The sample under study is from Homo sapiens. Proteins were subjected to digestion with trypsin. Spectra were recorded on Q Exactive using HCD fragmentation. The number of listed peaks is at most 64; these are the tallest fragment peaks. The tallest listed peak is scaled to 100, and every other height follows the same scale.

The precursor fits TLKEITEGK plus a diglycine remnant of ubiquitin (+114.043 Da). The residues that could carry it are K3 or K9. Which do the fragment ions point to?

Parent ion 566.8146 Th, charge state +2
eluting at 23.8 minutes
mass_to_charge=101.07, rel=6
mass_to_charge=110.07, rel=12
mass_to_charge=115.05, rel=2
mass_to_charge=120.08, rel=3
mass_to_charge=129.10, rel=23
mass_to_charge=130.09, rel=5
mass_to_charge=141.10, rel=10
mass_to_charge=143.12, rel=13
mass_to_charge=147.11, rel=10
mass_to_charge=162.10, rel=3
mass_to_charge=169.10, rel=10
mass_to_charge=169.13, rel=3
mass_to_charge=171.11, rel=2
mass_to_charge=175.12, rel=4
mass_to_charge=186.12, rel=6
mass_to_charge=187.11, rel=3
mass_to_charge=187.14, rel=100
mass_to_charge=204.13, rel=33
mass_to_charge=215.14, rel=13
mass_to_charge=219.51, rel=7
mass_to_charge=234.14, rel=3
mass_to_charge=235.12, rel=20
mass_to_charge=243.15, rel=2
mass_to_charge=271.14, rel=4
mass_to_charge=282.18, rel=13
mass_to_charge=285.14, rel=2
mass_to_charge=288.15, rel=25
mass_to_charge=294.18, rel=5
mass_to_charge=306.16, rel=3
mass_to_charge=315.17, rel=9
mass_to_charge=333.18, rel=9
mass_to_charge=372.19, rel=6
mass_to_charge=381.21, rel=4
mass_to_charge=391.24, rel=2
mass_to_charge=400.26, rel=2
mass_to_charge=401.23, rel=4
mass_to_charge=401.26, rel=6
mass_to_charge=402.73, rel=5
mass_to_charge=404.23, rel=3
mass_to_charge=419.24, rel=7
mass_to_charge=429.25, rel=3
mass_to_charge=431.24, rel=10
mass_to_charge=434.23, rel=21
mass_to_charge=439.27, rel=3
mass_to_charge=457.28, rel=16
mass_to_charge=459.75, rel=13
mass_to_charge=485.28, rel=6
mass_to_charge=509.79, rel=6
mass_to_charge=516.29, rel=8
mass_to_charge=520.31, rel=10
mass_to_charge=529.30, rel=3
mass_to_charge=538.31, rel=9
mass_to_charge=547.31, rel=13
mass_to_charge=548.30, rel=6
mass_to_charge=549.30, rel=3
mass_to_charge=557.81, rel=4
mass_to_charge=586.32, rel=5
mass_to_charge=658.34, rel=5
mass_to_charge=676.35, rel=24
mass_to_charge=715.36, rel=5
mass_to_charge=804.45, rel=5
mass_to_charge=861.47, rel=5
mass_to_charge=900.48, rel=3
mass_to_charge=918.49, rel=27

Ion(s) y2 at 204.13, y4 at 434.23 and y6 at 676.35: match for K3, no match for K9. Modification site K3, peptide TLK[GG]EITEGK.

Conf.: 99%
Labelled peaks: 129.10 [y1-H2O], 130.09 [y1-NH3], 147.11 [y1], 186.12 [y2-H2O], 187.11 [y2-NH3], 187.14 [a2], 204.13 [y2], 215.14 [b2], 315.17 [y3-H2O], 333.18 [y3], 372.19 [int K[GG]E], 434.23 [y4], 439.27 [b3-H2O], 457.28 [b3], 459.75 [y7 2+], 485.28 [int LK[GG]E], 516.29 [y8 2+], 529.30 [y5-H2O], 547.31 [y5], 557.81 [precursor-H2O 2+], 586.32 [b4], 658.34 [y6-H2O], 676.35 [y6], 900.48 [y7-H2O], 918.49 [y7]